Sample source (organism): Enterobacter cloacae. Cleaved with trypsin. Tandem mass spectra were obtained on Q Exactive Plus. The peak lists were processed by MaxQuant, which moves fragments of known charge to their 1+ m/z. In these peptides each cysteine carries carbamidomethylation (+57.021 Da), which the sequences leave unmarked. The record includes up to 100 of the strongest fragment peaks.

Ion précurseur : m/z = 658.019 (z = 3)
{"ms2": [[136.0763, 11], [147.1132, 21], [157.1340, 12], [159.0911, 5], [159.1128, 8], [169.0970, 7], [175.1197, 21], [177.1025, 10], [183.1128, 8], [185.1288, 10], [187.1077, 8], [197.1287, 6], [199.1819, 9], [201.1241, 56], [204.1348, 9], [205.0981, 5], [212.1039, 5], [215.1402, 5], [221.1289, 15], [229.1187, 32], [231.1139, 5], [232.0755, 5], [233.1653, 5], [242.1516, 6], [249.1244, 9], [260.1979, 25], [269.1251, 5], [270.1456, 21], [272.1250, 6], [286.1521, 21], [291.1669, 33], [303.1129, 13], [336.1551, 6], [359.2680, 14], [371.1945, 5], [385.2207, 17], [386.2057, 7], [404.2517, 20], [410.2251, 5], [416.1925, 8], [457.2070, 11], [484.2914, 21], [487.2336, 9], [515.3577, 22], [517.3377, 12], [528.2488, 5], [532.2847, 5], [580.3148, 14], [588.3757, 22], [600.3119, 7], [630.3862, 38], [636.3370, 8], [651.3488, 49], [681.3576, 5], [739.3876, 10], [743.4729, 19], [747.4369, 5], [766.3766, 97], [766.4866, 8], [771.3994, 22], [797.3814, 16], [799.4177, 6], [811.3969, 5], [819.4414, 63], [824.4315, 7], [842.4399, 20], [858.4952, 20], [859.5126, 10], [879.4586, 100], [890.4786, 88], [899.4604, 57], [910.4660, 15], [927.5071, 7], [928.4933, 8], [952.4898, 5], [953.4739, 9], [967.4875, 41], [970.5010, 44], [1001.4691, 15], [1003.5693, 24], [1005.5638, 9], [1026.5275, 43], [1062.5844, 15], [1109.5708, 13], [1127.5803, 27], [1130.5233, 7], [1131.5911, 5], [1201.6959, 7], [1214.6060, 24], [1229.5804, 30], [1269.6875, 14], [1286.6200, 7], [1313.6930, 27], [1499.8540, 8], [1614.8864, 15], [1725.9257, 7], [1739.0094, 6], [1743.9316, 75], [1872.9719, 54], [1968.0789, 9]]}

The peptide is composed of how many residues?
It contains 18 residues.

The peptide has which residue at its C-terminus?
Lysine (K).

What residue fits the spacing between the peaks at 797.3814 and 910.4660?
Spacing 113.0846 -> leucine or isoleucine (L/I), residue mass 113.0841.

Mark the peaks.
147.1132,y1 +K
260.1979,y2 +I
359.2680,y3 +V
515.3577,y5 +GV
630.3862,y6 +D
743.4729,y7 +I
858.4952,y8 +D
1005.5638,y9 +F
1062.5844,y10 +G
1499.8540,y14
1614.8864,y15 +D
1743.9316,y16 +E
1872.9719,y17 +E
229.1187,b2 +VE
797.3814,b7
910.4660,b8 +L
967.4875,b9 +G
1229.5804,b11 +FD
1725.9257,y16-18
201.1241,a2
242.1516,internal-ALG
272.1250,internal-DGV
371.1945,internal-DGVV

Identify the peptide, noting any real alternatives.
VEEDRPALGFDIDGVVIK (prob. 0.99)